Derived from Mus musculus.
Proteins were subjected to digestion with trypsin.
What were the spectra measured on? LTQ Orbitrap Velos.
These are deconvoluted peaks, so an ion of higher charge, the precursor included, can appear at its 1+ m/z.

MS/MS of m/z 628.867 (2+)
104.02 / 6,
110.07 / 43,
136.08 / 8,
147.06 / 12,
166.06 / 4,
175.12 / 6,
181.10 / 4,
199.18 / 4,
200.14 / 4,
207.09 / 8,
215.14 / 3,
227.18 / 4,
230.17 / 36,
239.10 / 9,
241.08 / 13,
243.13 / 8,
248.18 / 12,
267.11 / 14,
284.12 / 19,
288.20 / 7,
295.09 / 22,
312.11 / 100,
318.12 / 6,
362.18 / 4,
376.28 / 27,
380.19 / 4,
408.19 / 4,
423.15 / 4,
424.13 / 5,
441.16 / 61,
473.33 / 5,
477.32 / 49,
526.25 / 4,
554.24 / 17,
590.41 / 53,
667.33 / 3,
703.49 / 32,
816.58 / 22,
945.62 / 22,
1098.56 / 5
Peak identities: y(1) +K[TMT6plex] at 376.28, y(2) +T at 477.32, y(3) +I at 590.41, y(4) +I at 703.49, y(5) +L at 816.58, y(6) +E at 945.62, b(2) +C[Propionamide]H at 312.11, b(3) +E at 441.16, b(4) +L at 554.24, b(5) +I at 667.33, b(3)-H2O at 423.15, a(1) at 147.06, a(2) at 284.12, a(4) at 526.25, internal LI-CO at 199.18, internal IT at 215.14, internal LI at 227.18, internal EL at 243.13, internal HE at 267.11, internal HEL-H2O at 362.18, internal HEL at 380.19, immonium H at 110.07, intact tag at 230.17
Match: C[Propionamide]HELIITK[TMT6plex] (firm, 99%)
Modified residues: propionamide on C1 and a TMT 6/10/11-plex tag on K8
Elemental formula: C53[13C]4H98N13[15N]O15S
Theoretical neutral mass: 1255.7161 Da
Matched intensity: 81%
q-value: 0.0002
Source protein: Protein kinase C epsilon type (Prkce, P16054)
Protein positions: 212-219